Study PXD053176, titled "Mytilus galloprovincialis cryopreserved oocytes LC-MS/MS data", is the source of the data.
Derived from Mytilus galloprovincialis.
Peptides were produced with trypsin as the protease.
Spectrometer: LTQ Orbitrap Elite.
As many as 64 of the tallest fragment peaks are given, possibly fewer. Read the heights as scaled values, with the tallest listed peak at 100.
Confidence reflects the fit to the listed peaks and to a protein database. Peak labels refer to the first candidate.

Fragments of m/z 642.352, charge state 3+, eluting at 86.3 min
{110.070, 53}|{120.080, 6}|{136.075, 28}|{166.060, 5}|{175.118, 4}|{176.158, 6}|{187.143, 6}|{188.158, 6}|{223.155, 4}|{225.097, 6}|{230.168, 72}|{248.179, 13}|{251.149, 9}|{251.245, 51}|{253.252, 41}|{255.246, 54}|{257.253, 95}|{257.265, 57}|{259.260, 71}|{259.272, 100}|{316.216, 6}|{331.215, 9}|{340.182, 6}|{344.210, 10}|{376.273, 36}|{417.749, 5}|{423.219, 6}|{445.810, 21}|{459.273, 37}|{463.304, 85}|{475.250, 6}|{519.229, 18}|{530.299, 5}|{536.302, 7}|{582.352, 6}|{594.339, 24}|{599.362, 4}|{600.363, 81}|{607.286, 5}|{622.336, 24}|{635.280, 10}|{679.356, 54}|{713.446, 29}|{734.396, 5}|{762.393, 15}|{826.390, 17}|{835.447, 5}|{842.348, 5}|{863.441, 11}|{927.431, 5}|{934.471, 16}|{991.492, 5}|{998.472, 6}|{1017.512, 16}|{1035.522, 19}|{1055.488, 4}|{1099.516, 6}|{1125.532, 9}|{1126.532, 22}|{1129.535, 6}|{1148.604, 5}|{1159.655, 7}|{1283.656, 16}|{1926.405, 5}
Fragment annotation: 110.070 is immonium H; 136.075 is immonium Y; 230.168 is cleaved tag; 331.215 is b1; 376.273 is y1; 459.273 is b2; 463.304 is y2; 582.352 is y3-18; 594.339 is a3; 600.363 is y3; 622.336 is b3; 679.356 is b4; 713.446 is y4; 762.393 is b5-64; 826.390 is b5; 863.441 is b6-64; 927.431 is b6; 934.471 is b7-64; 998.472 is b7; 1035.522 is b8-64; 1099.516 is b8; 1148.604 is b9-64
Rank 1: (tmt)-TQYGM(ox)TATILHSK(tmt)
Assignment confidence: 99%
Modifications: a TMT 6/10/11-plex tag on the N-terminus, oxidation on M5 and a TMT 6/10/11-plex tag on K13
Calculated monoisotopic mass: 1924.0494 Da
Matched intensity: 46%
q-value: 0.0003
Protein match: Vitellogenin domain-containing protein (MGAL_10B068583, A0A8B6DJL7)
Protein positions: 1006-1018
Species: Mytilus galloprovincialis
Stretches of unproven order: none